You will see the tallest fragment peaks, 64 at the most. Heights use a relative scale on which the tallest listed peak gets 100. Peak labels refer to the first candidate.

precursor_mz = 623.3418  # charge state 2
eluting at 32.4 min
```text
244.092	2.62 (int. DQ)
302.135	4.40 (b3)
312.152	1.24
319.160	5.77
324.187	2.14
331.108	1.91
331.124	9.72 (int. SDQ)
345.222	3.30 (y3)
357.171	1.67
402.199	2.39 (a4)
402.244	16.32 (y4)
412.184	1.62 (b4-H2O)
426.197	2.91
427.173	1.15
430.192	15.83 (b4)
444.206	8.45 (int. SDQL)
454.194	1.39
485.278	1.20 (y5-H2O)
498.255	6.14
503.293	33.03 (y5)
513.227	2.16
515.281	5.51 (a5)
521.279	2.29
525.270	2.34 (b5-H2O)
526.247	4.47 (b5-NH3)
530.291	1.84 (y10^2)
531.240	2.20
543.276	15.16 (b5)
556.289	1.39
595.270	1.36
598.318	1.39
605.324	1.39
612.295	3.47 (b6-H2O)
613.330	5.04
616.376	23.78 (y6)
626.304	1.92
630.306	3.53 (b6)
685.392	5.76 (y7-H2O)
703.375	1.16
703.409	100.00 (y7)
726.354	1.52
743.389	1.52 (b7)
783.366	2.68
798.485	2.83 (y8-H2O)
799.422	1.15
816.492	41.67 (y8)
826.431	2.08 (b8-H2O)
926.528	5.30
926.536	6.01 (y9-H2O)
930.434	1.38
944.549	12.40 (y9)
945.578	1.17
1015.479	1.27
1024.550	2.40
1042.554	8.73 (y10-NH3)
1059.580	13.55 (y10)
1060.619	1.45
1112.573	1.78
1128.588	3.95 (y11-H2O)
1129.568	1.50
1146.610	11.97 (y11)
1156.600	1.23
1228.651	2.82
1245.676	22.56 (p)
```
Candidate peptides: {"VSDQLSLTGGLR": 0.99}
Formula: C52H92N16O19 | Precursor mass error: -2.7 ppm | Bonds covered: 9 of 11 | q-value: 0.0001 | Protein: TonB-dependent receptor (CCNA_02048, A0A0H3C9P0) | Taxon: Caulobacter vibrioides | Measured neutral mass: 1244.669 Da

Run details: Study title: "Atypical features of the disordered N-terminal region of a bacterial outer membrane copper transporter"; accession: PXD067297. Sample from Caulobacter vibrioides NA1000. Cleaved with trypsin. The instrument was timsTOF Pro.